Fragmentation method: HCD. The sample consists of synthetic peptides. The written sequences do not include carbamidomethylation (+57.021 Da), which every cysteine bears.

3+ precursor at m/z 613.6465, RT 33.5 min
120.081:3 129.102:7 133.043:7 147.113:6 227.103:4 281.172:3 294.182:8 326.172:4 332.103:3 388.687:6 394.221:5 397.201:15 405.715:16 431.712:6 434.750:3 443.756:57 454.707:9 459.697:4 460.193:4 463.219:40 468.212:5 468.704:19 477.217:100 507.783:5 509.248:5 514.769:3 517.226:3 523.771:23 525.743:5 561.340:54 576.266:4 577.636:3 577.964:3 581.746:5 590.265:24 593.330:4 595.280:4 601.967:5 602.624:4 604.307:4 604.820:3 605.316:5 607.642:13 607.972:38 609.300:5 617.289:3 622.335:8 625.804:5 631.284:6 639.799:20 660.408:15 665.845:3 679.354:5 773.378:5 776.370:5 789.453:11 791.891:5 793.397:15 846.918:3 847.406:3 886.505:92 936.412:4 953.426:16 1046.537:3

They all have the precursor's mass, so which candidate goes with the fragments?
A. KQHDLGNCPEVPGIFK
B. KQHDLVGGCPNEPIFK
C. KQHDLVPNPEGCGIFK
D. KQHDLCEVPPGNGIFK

The answer is A, KQHDLGNCPEVPGIFK. Matched ions (b and y): 26 for A, 10 for B, 10 for C and 10 for D.

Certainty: high
Peak identities:
b8^2: 477.217
y8: 886.505
y8^2: 443.756
y5: 561.340
precursor-NH3^3: 607.972
b10^2: 590.265
y9^2: 523.771
b11^2: 639.799
b8-NH3^2: 468.704
b8: 953.426
b7^2: 397.201
y6: 660.408
b7: 793.397
precursor-H2O^3: 607.642
y7: 789.453
y2: 294.182
b5: 622.335
y1-H2O: 129.102
C(cam) immonium: 133.043
b7-NH3^2: 388.687
b11-NH3^2: 631.284
y1: 147.113
b10-NH3^2: 581.746
b6: 679.354
b9^2: 525.743
b8-H2O^2: 468.212
b14^2: 773.378
b4: 509.248
b7-NH3: 776.370
y11^2: 609.300
y14^2: 791.891
b3: 394.221
int. PEVPGI: 593.330
int. PE: 227.103
int. PEV: 326.172
y15-NH3^2: 847.406
y9: 1046.537
y12^2: 665.845
y8-H2O^2: 434.750
b15^2: 846.918
y5^2: 281.172
y9-H2O^2: 514.769
b2-H2O^2: 120.081
b9-NH3^2: 517.226
int. GNC: 332.103